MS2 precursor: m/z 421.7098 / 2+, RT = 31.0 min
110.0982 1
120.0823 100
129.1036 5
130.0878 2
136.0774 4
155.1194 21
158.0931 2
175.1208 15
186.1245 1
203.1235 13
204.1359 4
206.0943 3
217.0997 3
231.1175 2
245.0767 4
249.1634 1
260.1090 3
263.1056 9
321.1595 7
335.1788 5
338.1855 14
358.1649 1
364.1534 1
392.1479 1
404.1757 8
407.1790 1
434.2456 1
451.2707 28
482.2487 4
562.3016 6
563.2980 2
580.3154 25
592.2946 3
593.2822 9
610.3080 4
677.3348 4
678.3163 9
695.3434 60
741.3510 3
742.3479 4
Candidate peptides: {"FDEIYR": 0.99}
Modifications: none
Elemental formula: C39H55N9O12
Calculated mass: 841.3970 Da
Error: +9.5 ppm
Matched intensity: 73%
Cleavages seen: 5 of 5
Precursor neutral mass: 841.405 Da
Residues the ladder does not order: none
Peak assignments: Imm-F 120.0823 | Imm-Y 136.0774 | y1-NH3 158.0931 | y1 175.1208 | b2 263.1056 | y2-NH3 321.1595 | y2 338.1855 | internal DEI 358.1649 | a3 364.1534 | b3 392.1479 | y3-NH3 434.2456 | y3 451.2707 | y4-H2O 562.3016 | y4 580.3154 | y5-H2O 677.3348 | y5-NH3 678.3163 | y5 695.3434

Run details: The sample was taken from Homo sapiens. Proteins were cut into peptides with trypsin. Ion dissociation was performed by HCD.